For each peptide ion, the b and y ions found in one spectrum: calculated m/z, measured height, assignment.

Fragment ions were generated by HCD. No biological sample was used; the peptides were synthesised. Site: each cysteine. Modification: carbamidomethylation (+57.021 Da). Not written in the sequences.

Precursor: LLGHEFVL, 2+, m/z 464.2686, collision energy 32
132.102 989 y1
227.175 80 b2
231.170 160 y2
275.653 50 b5^2+
351.184 50 y6^2+
421.256 160 b4
550.298 500 b5
644.340 40 y5
697.367 999 b6
701.362 90 y6
796.435 300 b7
814.446 60 y7

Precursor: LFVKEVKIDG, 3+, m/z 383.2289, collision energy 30
191.066 380 y2
261.160 160 b2
304.150 110 y3
360.228 20 b3
394.729 999 y7^2+
422.768 110 b7^2+
432.245 450 y4
444.263 340 y8^2+
517.798 519 y9^2+
531.314 360 y5
617.366 20 b5
660.356 559 y6
716.434 30 b6
788.451 749 y7
844.529 40 b7
887.520 50 y8

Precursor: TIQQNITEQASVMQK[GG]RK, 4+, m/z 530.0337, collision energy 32
147.113 220 y1
215.139 380 b2
303.214 40 y2
343.198 130 b3
402.729 140 y5^2+
452.263 90 y6^2+
471.256 150 b4
495.779 300 y7^2+
531.298 559 y8^2+
545.352 60 y3
585.299 440 b5
595.327 480 y9^2+
659.848 509 y10^2+
673.410 170 y4
698.383 130 b6
710.372 999 y11^2+
766.914 50 y12^2+
799.431 40 b7
804.451 390 y5
903.519 70 y6
990.551 200 y7
1061.588 180 y8

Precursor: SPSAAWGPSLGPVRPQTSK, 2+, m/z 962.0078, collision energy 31
185.092 90 b2
234.145 40 y2
272.124 70 b3
335.193 60 y3
343.161 150 b4
414.198 490 b5
560.304 160 y5
600.278 260 b6
633.862 100 y12^2+
657.299 240 b7
662.373 150 y13^2+
716.405 100 y6
755.412 340 y14^2+
790.931 130 y15^2+
826.449 110 y16^2+
845.439 20 b17^2+
869.965 130 y17^2+
888.955 60 b18^2+
912.526 160 y8
918.492 90 y18^2+
954.468 90 b10
969.548 529 y9
1082.632 80 y10
1169.664 60 y11
1266.716 629 y12
1323.738 999 y13
1363.712 90 b14
1509.817 300 y14
1580.854 90 y15

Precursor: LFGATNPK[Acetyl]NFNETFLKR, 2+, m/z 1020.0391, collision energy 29
175.119 220 y1
261.160 70 b2
303.214 50 y2
318.181 190 b3
563.366 40 y4
604.309 110 b6
718.388 729 y11^2+
775.410 160 y12^2+
825.934 140 y13^2+
889.963 110 y15^2+
907.500 110 y7
963.497 50 y16^2+
1054.568 200 y8
1168.611 340 y9
1338.716 40 y10
1435.769 999 y11
1549.812 200 y12

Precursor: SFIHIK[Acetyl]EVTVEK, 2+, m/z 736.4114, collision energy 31
147.113 350 y1
235.108 350 b2
276.155 310 y2
348.192 30 b3
375.224 150 y3
449.245 50 b7^2+
476.271 180 y4
485.251 549 b4
549.303 160 b9^2+
562.819 999 y9^2+
575.340 120 y5
598.335 320 b5
619.361 340 y10^2+
692.895 110 y11^2+
704.383 180 y6
768.440 190 b6
874.488 460 y7
897.483 340 b7
987.572 480 y8
996.551 350 b8
1097.599 180 b9
1124.631 470 y9
1237.715 90 y10
1325.710 110 b11

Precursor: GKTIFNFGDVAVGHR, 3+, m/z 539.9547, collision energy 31
175.119 230 y1
185.103 30 y3^2+
186.124 290 b2
234.638 120 y4^2+
270.156 140 y5^2+
287.171 70 b3
312.178 60 y2
319.690 70 y6^2+
369.199 739 y3
377.204 30 y7^2+
400.255 80 b4
405.714 20 y8^2+
433.232 10 b8^2+
468.268 659 y4
479.249 50 y9^2+
536.270 50 y10^2+
539.305 999 y5
547.324 60 b5
609.804 140 y11^2+
625.332 10 b12^2+
638.373 200 y6
661.367 90 b6
666.346 60 y12^2+
716.870 180 y13^2+
753.400 190 y7
808.435 20 b7
810.422 270 y8
865.457 20 b8
957.490 80 y9
980.484 280 b9
1071.533 40 y10
1079.552 50 b10
1150.589 60 b11
1218.601 30 y11

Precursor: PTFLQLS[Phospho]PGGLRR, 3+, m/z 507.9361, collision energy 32
175.119 340 y1
199.108 719 b2
279.677 20 y5^2+
328.204 999 y6^2+
331.220 20 y2
346.176 350 b3
459.260 140 b4
501.326 20 y4
558.347 60 y5
587.319 70 b5
588.816 100 y10^2+
655.400 669 y6
662.350 160 y11^2+
712.874 120 y12^2+
822.398 40 y7
935.482 30 y8

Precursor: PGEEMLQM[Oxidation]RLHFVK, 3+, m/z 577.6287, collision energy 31
147.113 644 y1
155.081 184 b2
197.128 66 y3^2+
246.181 210 y2
284.124 158 b3
393.250 131 y3
413.167 66 b4
530.309 118 y4
544.747 39 b9^2+
601.289 118 b10^2+
659.860 131 y10^2+
669.818 802 b11^2+
724.381 118 y11^2+
743.352 408 b12^2+
788.902 197 y12^2+
792.887 223 b13^2+
817.413 999 y13^2+
1201.570 53 b10

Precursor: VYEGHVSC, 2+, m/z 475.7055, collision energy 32
179.048 390 y1
263.139 270 b2
266.081 290 y2
365.149 170 y3
502.208 260 y4
559.229 420 y5
586.262 809 b5
685.330 80 b6
688.272 999 y6
851.335 849 y7

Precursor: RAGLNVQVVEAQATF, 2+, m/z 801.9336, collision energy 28
166.086 270 y1
267.134 729 y2
285.167 10 b3
338.171 130 y3
370.214 160 b7^2+
398.251 50 b4
419.748 569 b8^2+
466.230 110 y4
469.283 649 b9^2+
512.294 90 b5
533.804 999 b10^2+
537.267 60 y5
569.322 639 b11^2+
611.362 240 b6
633.352 300 b12^2+
666.309 40 y6
668.870 929 b13^2+
719.394 220 b14^2+
739.421 430 b7
765.378 40 y7
838.489 829 b8
937.558 899 b9
1066.600 639 b10
1137.637 529 b11
1265.696 470 b12
1336.733 360 b13

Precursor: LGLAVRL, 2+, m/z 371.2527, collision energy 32
171.113 130 b2
284.197 30 b3
288.203 30 y2
387.271 150 y3
458.309 559 y4
571.393 270 y5
628.414 999 y6